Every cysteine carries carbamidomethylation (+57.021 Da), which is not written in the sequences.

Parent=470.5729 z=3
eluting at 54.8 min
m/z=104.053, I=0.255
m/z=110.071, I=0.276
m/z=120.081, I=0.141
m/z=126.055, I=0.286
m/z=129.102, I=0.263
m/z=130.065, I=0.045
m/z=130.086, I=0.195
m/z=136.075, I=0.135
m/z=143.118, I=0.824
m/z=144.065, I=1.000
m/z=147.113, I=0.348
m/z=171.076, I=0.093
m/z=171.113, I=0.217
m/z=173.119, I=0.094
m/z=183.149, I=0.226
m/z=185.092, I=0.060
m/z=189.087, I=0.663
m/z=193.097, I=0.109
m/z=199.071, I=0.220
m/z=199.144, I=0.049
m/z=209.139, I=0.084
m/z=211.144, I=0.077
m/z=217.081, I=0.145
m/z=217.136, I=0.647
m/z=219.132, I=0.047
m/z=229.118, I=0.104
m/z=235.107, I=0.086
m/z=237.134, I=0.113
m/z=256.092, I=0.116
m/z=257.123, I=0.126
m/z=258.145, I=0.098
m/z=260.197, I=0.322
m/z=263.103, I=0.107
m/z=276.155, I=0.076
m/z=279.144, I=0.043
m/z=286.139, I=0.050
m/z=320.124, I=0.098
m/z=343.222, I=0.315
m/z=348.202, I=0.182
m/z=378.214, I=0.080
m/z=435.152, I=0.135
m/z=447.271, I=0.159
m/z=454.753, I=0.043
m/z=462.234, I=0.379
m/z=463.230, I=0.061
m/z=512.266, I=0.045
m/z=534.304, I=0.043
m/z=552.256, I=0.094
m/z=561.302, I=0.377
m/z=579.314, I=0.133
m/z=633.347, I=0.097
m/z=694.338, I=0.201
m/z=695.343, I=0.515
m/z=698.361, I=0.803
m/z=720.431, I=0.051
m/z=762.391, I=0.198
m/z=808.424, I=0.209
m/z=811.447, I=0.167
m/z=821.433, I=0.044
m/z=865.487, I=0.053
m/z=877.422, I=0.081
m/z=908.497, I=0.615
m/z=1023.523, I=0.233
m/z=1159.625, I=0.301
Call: DTGIDPIHVWEK
Confidence in the match: 99%
Formula: C64H96N16O20
Calculated monoisotopic mass: 1408.6987 Da
Precursor error: -1.3 ppm
Bonds covered: 9 of 11
Source protein: SH3_10 domain-containing protein (A0A5K4F489)
Organism: Schistosoma mansoni
Order taken from the database: D1-T2, G3-I4
Fragment annotation:
110.071	imm H
129.102	y1-H2O
130.086	y1-NH3
147.113	y1
189.087	a2
199.071	b2-H2O
217.081	b2
256.092	b3-H2O
258.145	y2-H2O
276.155	y2
286.139	internal-GID
348.202	internal-PIH
447.271	internal-PIHV
454.753	y7++
462.234	y3
463.230	internal-DPIH
512.266	y8++
552.256	internal-HVWE
561.302	y4
633.347	internal-PIHVW
694.338	b7-H2O
698.361	y5
762.391	internal-PIHVWE
811.447	y6
908.497	y7
1023.523	y8

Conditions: Derived from Schistosoma mansoni. Experimental condition: material: esophageal fragment of adult worm; time: adult, 45 days after mouse infection. Peptides were produced with trypsin as the protease. MS instrument: Q Exactive HF.